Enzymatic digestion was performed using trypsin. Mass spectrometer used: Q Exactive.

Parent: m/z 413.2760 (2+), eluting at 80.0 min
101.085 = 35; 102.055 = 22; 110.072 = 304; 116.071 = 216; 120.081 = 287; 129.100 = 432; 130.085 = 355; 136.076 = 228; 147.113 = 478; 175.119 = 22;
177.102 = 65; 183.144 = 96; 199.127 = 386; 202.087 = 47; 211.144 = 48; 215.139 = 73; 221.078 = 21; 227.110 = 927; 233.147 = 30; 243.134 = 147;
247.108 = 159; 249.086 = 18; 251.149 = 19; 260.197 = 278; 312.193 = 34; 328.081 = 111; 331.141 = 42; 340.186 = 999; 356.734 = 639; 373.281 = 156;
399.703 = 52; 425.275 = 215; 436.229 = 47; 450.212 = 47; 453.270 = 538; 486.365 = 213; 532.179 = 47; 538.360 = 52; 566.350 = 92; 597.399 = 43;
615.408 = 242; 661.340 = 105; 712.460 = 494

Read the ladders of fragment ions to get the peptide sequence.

Taking the precursor at m/z 413.2760 with its charge of 2+, we get a neutral mass of 824.537 Da.

y series (read from the C-terminus; start 19.018, water plus a proton):
y1 147.113: +128.095 = K
y2 260.197: +113.084 = L/I
y3 373.281: +113.084 = L/I
y4 486.365: +113.084 = L/I
y5 615.408: +129.043 = E
y6 712.460: +97.052 = P
Mass difference, last y ion to MH+: 113.08 = L/I

b ions in order from the N-terminus, measured from a proton (1.007):
b2 211.144: +210.137 = perhaps L/I + P (order unknown)
b3 340.186: +129.042 = E
b4 453.270: +113.084 = L/I
b5 566.350: +113.080 = L/I
What remains between the final b ion and the whole peptide (MH+, less water)? 241.18 = perhaps K + L/I (order unknown)

The matching peptide is IPEIIIK; 824.537 Da is its calculated mass. The steps do not tell L from I, so the letters chosen there are not shown by the ladders.

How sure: near certain, 99%
Explained peaks: 102.06 = imm. E, 130.09 = y1-NH3, 147.11 = y1, 211.14 = b2, 215.14 = EI-CO internal, 243.13 = EI internal, 260.20 = y2, 312.19 = a3, 340.19 = b3, 356.73 = y6(2+), 373.28 = y3, 425.28 = a4, 453.27 = b4, 486.37 = y4, 538.36 = a5, 566.35 = b5, 597.40 = y5-H2O, 615.41 = y5, 712.46 = y6